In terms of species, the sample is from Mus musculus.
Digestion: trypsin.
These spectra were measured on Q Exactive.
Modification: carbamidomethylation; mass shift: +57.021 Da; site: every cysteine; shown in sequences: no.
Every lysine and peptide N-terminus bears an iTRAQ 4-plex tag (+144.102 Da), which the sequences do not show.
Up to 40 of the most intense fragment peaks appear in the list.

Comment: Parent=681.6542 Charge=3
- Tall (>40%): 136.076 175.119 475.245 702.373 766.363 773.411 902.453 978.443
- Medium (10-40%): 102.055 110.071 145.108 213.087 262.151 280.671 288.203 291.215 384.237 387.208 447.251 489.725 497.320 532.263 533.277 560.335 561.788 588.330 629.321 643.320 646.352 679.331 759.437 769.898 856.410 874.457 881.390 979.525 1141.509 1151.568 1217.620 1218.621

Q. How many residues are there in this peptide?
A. Residues: 16.

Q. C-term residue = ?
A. Arginine [R].

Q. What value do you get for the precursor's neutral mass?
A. Using (m/z − 1.00728) × 3, the mass is 2041.941 Da.

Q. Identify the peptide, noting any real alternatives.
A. LGCINAEYPDSFGHYR
Est. probability: 98%

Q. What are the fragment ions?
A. 102.055 = immonium E, 110.071 = immonium H, 136.076 = immonium Y, 145.108 = tag ion, 175.119 = y1, 213.087 = int PD, 447.251 = a3, 475.245 = b3, 489.725 = y8++, 532.263 = y4, 560.335 = a4, 588.330 = b4, 679.331 = y5, 702.373 = b5, 766.363 = y6, 773.411 = b6, 874.457 = a7, 881.390 = y7, 902.453 = b7, 978.443 = y8, 1141.509 = y9

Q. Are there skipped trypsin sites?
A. Missed sites: 0.

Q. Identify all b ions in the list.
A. b3, b4, b5, b6 and b7.